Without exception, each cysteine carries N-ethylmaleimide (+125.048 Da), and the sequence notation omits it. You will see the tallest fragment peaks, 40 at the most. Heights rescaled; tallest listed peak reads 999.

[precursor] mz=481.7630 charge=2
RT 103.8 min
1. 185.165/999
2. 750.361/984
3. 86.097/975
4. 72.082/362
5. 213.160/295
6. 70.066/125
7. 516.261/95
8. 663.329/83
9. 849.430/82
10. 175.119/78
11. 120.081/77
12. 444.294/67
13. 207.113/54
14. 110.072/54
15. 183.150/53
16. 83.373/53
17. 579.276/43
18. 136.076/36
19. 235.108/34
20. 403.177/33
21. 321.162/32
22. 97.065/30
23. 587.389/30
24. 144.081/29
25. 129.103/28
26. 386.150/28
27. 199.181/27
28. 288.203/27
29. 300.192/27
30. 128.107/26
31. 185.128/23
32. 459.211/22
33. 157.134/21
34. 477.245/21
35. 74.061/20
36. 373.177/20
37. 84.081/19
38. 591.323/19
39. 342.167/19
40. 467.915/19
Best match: LVSFLCR (confidence 0.99)
Theoretical neutral mass: 961.5055 Da; Share of listed intensity explained: 83%; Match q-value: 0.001; Neutral mass: 961.511 Da; Residues the ladder does not order: none
Identified fragments: y1 (175.12) | y2 (403.18) | y3 (516.26) | y4 (663.33) | y5 (750.36) | y6 (849.43) | b2 (213.16) | b3 (300.19) | y2-NH3 (386.15) | a2 (185.17) | int(SF-CO) (207.11) | int(SF) (235.11) | V immonium (72.08) | L/I immonium (86.10) | F immonium (120.08)

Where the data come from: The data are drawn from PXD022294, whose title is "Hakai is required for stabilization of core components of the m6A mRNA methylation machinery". This one is from Drosophila melanogaster. Recorded for this sample: strain: S2R+; material: cells; silac mix: Hakai knockdown (heavy) vs lacZ control knockdown (light), forward. Peptides were produced with trypsin as the protease. Measured on Q Exactive Plus (HCD).